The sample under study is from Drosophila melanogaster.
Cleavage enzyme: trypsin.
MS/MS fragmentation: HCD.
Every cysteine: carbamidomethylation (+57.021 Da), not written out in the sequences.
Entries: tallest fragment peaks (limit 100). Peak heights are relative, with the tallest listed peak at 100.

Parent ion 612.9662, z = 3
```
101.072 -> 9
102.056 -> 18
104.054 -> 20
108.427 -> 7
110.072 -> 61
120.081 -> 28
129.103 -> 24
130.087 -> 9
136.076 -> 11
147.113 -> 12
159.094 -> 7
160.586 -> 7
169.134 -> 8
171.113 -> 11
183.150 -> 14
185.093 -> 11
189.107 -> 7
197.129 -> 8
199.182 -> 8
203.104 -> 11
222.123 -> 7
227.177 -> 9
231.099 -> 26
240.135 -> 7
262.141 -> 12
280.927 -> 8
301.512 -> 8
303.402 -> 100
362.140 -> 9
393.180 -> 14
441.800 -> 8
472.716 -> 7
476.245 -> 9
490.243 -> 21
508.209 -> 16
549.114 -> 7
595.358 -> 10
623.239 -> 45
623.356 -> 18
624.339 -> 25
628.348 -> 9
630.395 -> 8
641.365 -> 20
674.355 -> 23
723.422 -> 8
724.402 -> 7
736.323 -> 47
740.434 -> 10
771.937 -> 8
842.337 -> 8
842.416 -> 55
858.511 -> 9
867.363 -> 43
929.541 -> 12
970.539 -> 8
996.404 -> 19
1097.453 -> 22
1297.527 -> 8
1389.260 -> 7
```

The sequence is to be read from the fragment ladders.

At charge 3+, a precursor m/z of 612.9662 gives a neutral mass of 1835.877 Da.

y series, reading in from the C-terminus, initial value water plus a proton (19.018):
y1 147.113: +128.095 = K
y2 262.141: +115.028 = D
y3 393.180: +131.039 = M
y4 508.209: +115.029 = D
y5 623.239: +115.030 = D
y6 736.323: +113.084 = L/I
y7 867.363: +131.040 = M
y8 996.404: +129.041 = E
y9 1097.453: +101.049 = T
From the final y ion to the whole peptide (MH+): 739.43 = a stretch that the mass alone does not identify

b-ion ladder, read starting at the N-terminus, from a single proton (1.007):
b 641.365: +640.358 = a stretch that the mass alone does not identify
b 740.434: +99.069 = V

Putting the steps together: <gap 640.358>VTEMLDDMDK. This is not a full sequence. L = Leu or Ile.

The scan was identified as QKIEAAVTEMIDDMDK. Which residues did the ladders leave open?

The gap of 640.358 is QKIEAA, calculated 640.354.
Total: 1835.865 Da calculated, 1835.877 Da from the precursor.

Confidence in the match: almost certain
Annotation:
ion	m/z
a1+	101.072
Imm-E	102.056
Imm-M	104.054
y1-H2O+	129.103
y1-NH3+	130.087
y1+	147.113
b2-NH3+	240.135
y2+	262.141
int. TEM	362.140
y3+	393.180
y4+	508.209
y5+	623.239
b6-H2O+	623.356
b6-NH3+	624.339
b6+	641.365
y6+	736.323
b7+	740.434
y7+	867.363
y8+	996.404
y9+	1097.453